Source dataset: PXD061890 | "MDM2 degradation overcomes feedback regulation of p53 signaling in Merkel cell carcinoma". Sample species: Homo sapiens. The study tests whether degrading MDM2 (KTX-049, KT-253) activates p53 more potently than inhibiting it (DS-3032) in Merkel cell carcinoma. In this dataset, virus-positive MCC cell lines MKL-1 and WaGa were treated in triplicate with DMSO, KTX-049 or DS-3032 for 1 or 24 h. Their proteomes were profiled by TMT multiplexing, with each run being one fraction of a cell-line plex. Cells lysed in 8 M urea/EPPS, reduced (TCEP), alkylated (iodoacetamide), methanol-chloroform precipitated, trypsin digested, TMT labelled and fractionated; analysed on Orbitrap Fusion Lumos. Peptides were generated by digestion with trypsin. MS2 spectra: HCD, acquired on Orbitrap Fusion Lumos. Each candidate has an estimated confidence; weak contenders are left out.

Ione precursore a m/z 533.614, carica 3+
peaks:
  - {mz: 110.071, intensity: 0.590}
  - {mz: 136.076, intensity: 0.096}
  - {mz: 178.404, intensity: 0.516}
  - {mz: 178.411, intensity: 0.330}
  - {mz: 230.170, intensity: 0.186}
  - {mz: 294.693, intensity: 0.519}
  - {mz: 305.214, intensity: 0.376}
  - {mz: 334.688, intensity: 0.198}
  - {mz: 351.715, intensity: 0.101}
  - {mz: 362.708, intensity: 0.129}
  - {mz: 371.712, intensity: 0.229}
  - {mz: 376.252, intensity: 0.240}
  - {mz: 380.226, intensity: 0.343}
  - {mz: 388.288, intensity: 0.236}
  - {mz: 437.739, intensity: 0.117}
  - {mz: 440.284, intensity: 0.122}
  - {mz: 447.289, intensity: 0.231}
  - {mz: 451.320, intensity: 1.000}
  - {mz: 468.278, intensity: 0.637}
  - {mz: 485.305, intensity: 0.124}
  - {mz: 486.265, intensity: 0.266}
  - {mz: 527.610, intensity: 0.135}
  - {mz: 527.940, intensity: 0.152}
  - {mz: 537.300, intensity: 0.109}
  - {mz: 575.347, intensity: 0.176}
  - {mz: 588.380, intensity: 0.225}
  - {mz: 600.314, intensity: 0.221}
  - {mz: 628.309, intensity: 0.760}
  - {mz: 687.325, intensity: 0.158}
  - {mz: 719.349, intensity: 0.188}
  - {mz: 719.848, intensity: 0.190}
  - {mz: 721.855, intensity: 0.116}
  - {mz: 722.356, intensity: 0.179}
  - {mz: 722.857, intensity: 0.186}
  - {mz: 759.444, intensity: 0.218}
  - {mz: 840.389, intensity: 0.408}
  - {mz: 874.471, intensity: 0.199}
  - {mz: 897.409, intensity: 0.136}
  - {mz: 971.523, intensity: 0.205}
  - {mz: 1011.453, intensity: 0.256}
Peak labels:
451.320	y1 +K(tmtpro)
588.380	y2 +H
294.693	y2 2+
351.715	y3 2+ +N
759.444	y4 +G
380.226	y4 2+
874.471	y5 +N(deam)
437.739	y5 2+
971.523	y6 +P
486.265	y6 2+
468.278	b1 +(tmtpro)-Y
628.309	b2 +C(cam)
840.389	b4 +PN(deam)
897.409	b5 +G
1011.453	b6 +N
371.712	y4-NH3 2+
440.284	a1
600.314	a2
527.610	p-H2O 3+
527.940	p-NH3 3+
110.071	imm(H)
136.076	imm(Y)
305.214	whole tag
Sequences that fit:
  (tmtpro)-YC(cam)PN(deam)GNHK(tmtpro) | very strong, 99%
Monoisotopic mass: 1597.8168 Da
Explained intensity: 68%
Backbone bonds with an ion: 7 of 7
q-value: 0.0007
Protein match: Serine/threonine-protein kinase VRK2 (VRK2, Q86Y07)
Precursor neutral mass: 1597.820 Da